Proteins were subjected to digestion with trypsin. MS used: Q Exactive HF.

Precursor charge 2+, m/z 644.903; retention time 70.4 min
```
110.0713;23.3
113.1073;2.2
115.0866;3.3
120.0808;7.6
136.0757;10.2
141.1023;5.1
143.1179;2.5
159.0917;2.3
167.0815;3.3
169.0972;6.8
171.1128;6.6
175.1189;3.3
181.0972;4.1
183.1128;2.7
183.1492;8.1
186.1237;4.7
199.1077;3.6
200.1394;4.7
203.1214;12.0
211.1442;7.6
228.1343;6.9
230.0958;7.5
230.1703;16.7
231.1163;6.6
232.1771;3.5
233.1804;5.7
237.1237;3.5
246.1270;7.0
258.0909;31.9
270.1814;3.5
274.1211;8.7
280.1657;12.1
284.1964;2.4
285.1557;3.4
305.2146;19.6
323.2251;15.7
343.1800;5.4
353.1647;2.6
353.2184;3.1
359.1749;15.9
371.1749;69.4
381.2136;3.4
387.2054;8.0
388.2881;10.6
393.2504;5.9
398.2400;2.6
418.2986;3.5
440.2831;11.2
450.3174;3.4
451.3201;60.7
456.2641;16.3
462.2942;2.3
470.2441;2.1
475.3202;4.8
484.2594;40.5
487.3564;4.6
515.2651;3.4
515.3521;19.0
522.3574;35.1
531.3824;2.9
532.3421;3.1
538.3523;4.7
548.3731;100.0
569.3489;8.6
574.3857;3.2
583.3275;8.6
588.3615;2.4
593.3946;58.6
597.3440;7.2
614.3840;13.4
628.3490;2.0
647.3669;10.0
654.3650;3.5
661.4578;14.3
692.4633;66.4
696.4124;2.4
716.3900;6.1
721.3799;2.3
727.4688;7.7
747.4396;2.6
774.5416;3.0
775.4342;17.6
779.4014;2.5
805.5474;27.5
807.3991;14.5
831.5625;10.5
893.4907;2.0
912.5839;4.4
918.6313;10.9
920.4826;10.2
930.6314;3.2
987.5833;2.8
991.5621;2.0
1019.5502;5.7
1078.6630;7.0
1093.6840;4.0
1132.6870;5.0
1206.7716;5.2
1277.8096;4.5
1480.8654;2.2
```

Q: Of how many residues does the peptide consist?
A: Its length is 9 residues.

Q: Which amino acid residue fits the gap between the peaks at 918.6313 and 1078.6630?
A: With a residue mass of 160.0306, cysteine (C) with carbamidomethylation matches the gap of 160.0317.

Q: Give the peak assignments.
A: [(183.15, "a(2)"), (211.14, "b(2)"), (284.20, "int. IVA"), (305.21, "tag ion"), (343.18, "a(3)"), (353.16, "b(3)-H2O"), (371.17, "b(3)"), (387.21, "int. C(cam)LI"), (451.32, "y(1)"), (456.26, "a(4)"), (484.26, "b(4)"), (522.36, "y(2)"), (569.35, "a(5)"), (583.33, "int. PC(cam)LIV"), (588.36, "y(8)++"), (593.39, "y(3)"), (597.34, "b(5)"), (654.37, "int. PC(cam)LIVA"), (692.46, "y(4)"), (696.41, "b(6)"), (805.55, "y(5)"), (918.63, "y(6)"), (1078.66, "y(7)")]

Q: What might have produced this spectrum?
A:
1. IPC(cam)LIVAAK(tmtpro) (confident, 99%)

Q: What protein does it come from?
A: Mitochondrial Rho GTPase (Rhot1, A1L1L6), residues 533 to 541.

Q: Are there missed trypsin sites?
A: No missed cleavages.

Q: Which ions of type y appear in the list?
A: y1, y2, y3, y4, y5, y6, y7 and y8.

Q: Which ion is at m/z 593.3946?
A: m/z 593.3946 corresponds to y(3), i.e. the last 3 residues (AAK), charge 1+.